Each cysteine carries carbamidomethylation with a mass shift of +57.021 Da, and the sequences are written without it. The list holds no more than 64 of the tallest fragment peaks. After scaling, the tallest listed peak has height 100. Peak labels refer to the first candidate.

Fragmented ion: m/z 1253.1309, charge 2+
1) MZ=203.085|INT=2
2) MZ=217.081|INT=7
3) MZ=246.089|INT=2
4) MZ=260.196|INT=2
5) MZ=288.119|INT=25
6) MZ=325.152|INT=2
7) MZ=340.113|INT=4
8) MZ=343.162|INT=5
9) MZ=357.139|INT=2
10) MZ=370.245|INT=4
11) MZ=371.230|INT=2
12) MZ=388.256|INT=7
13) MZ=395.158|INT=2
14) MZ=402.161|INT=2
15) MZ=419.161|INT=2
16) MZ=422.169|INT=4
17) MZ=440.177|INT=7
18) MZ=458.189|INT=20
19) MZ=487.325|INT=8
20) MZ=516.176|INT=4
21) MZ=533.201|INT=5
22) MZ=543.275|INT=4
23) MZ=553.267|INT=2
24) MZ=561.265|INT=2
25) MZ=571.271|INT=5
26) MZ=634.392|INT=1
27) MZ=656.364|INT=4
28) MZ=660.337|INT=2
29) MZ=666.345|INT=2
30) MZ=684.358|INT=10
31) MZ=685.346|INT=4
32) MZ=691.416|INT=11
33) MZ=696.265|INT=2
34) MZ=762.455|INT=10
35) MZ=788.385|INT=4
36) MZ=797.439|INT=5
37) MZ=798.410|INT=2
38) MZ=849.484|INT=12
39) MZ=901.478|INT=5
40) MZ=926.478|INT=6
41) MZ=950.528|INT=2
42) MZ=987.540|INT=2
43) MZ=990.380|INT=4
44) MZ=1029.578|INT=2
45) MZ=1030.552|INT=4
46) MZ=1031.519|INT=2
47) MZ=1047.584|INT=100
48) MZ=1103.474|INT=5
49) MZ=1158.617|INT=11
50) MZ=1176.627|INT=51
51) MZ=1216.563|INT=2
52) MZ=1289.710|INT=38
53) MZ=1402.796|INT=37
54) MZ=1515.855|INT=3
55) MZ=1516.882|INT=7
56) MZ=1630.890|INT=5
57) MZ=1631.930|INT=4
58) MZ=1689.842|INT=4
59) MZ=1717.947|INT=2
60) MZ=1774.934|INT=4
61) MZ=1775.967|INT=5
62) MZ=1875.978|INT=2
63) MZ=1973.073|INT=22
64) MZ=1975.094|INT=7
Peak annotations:
260.196 → y2
388.256 → y3
487.325 → y4
634.392 → y5
691.416 → y6
762.455 → y7
849.484 → y8
950.528 → y9
1047.584 → y10
1176.627 → y11
1289.710 → y12
1402.796 → y13
1515.855 → y14
1630.890 → y15
1717.947 → y16
1774.934 → y17
1875.978 → y18
1973.073 → y19
217.081 → b2
288.119 → b3
419.161 → b4
533.201 → b5
990.380 → b10
1103.474 → b11
1216.563 → b12
370.245 → y3-H2O
371.230 → y3-NH3
1029.578 → y10-H2O
1030.552 → y10-NH3
1158.617 → y11-H2O
516.176 → b5-NH3
203.085 → internal AM
246.089 → internal MN
343.162 → internal PTGS
458.189 → internal PTGSD
561.265 → internal PTSAGF
571.271 → internal PTGSDI
Best candidate: TDAMNPTGSDILIEPTSAGFVQLK - 99%
Mods: none | Precursor error: +0.2 ppm | Matched intensity: 80% | Backbone bonds with an ion: 21 of 23 | Protein: Uncharacterized protein LOC113495269 isoform X1 (LOC113495269, A0A7E5VN75) | Position in protein: 217-240 | Taxon: Trichoplusia ni | Observed mass: 2504.247 Da | Stretches of unproven order: T1-D2, L23-K24

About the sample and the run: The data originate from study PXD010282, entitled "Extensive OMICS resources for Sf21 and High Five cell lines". Species in the dataset: Spodoptera frugiperda and Trichoplusia ni. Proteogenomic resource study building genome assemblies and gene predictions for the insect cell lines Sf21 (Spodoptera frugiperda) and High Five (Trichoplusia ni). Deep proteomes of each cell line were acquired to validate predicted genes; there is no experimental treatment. Recorded for this sample: strain: High Five; material: cells; extract: tryptic peptides, high pH reversed-phase prefractionated; method: MaxQuant Andromeda peak list, HCD FTMS. Digest: trypsin. Fragments with a clear isotope pattern were recalculated as singly charged ions.